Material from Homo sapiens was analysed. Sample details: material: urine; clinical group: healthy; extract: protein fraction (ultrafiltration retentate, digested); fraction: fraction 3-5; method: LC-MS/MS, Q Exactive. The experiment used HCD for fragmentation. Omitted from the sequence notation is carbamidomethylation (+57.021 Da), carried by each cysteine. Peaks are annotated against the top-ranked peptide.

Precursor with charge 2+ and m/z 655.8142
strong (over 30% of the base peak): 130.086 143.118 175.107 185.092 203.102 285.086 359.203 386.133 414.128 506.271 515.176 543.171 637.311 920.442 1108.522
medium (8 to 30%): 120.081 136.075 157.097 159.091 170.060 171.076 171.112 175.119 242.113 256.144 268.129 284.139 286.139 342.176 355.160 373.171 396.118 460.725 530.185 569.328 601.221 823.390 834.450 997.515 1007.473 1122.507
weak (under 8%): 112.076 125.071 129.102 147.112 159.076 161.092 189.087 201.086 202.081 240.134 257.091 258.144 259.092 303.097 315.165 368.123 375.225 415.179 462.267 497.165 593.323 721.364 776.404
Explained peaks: y1 (175.12) | y3 (359.20) | y4 (506.27) | y5 (637.31) | y6 (823.39) | y7 (920.44) | y7^2+ (460.73) | y8 (1007.47) | y9 (1108.52) | b2 (203.10) | y3-NH3 (342.18) | b2-H2O (185.09) | b3-H2O (286.14) | b4-H2O (373.17) | a2 (175.11) | int. TS-CO (161.09) | int. TS-H2O (171.08) | int. TS (189.09) | int. PW-CO (256.14) | int. PW (284.14) | int. PWM (415.18) | immonium F (120.08) | immonium W (159.09)
Best match: TTTSPWMFPSR
Confidence in the match: firm
Modifications: none
Elemental formula: C59H87N15O17S
Theoretical neutral mass: 1309.6125 Da
Precursor error: +1.0 ppm
Neutral mass: 1309.614 Da